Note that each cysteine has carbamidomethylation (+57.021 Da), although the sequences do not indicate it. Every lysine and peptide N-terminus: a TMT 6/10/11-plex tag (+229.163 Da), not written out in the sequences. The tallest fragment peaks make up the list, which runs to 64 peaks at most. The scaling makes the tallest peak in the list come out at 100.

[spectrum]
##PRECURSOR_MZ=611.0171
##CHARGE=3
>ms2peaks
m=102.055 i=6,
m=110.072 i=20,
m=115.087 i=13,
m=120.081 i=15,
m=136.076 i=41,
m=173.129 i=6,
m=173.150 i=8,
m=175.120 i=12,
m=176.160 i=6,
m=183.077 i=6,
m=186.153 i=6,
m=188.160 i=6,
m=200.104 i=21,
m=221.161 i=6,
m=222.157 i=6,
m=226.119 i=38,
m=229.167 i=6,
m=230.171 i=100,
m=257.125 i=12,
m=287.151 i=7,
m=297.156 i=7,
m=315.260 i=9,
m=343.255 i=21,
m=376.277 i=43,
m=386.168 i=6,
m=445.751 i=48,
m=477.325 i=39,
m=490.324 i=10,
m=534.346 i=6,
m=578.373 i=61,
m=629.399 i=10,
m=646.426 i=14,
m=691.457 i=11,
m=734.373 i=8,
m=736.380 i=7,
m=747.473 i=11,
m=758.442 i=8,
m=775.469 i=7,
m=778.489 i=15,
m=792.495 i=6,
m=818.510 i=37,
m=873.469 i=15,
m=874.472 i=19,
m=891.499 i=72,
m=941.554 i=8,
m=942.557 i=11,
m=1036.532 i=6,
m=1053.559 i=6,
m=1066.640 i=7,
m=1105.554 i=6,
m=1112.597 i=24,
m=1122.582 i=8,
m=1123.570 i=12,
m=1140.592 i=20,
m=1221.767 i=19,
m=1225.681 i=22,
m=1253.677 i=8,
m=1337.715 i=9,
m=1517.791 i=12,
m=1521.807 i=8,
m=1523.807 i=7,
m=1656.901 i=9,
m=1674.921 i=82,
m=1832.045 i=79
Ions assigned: y1 +K = 376.277, y2 +T = 477.325, y3 +T = 578.373, y4 +I = 691.457, y5 +S = 778.489, y6 +Y = 941.554, b1 +I = 343.255, b2 +F = 490.324, b3 +R = 646.426, b4 +E = 775.469, b5²⁺ +D = 445.751, b6 +Y = 1053.559, b7 +S = 1140.592, b8 +I = 1253.677, y10-NH3²⁺ = 736.380, b3-NH3 = 629.399, b4-NH3 = 758.442, b5-NH3 = 873.469, b6-NH3 = 1036.532, b7-H2O = 1122.582, b7-NH3 = 1123.570, a1 = 315.260, a4 = 747.473, a7 = 1112.597, a8 = 1225.681, imm. E = 102.055, imm. F = 120.081, imm. Y = 136.076, cleaved tag = 230.171
Assignment: IFREDYSITTK
Chance of being right: 99%
PTMs: only the fixed ones
Elemental formula: C78[13C]8H137N17[15N]2O24
Calculated mass: 1830.0293 Da
Precursor error: +0.1 ppm
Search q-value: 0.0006
Source protein: Probable ATP-dependent RNA helicase DDX23 (DDX23, Q9BUQ8)
Position in protein: 372-382
Observed mass: 1830.029 Da

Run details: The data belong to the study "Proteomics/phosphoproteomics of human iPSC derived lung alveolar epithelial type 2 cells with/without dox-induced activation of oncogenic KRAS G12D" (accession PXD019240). The specimen is from Homo sapiens. The sample: strain: iPSC line with NKX2-1 GFP and SFTPC tdTomato reporters; material: iPSC-derived alveolar epithelial type 2 cells; genotype: doxycycline-inducible KRAS G12D in AAVS1; extract: whole proteome; tmt mix: doxycycline vs vehicle. The peptides come from proteins digested with trypsin. Spectra were acquired on Q Exactive HF-X. Fragment m/z values are singly charged equivalents where a charge could be assigned, and as recorded otherwise.